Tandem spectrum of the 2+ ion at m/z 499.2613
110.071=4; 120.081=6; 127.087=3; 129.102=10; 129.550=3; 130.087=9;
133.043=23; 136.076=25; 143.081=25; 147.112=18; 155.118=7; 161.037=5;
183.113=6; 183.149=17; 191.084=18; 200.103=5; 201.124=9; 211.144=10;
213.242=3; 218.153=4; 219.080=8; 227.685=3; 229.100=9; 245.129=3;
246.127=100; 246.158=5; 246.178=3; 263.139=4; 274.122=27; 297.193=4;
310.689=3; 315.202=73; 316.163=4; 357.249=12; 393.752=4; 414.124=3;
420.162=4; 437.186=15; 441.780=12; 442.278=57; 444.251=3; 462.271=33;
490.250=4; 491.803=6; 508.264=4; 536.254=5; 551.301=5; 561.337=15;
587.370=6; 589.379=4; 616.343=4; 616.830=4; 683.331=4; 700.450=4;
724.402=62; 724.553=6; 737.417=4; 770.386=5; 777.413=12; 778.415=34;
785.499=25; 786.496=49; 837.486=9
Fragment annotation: 246.127 = a2 | 315.202 = y3 | 724.402 = y6 | 462.271 = y4 | 274.122 = b2 | 136.076 = imm. Y | 133.043 = a1 | 147.112 = y1 | 561.337 = y5 | 437.186 = b3 | 129.102 = y1-18 | 130.087 = y1-17 | 201.124 = y2-17 | 837.486 = y7 | 120.081 = imm. F | 536.254 = b4 | 218.153 = y2 | 316.163 = int(FPA) | 263.139 = int(YV) | 297.193 = y3-18 | 245.129 = int(FP)
Plausible peptides:
  C[Carbamidomethyl]LYVFPAK, almost certain
PTMs: carbamidomethylation on C1 | Chemical formula: C48H72N10O11S | Mass error: -2.2 ppm | Share of listed intensity explained: 52% | Backbone bonds with an ion: 7 of 7 | Observed mass: 996.508 Da

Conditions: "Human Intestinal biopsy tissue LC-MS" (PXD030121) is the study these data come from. The analysed material came from Homo sapiens. For digestion, trypsin was used. Mass spectrometer Orbitrap Exploris 480, fragmentation HCD.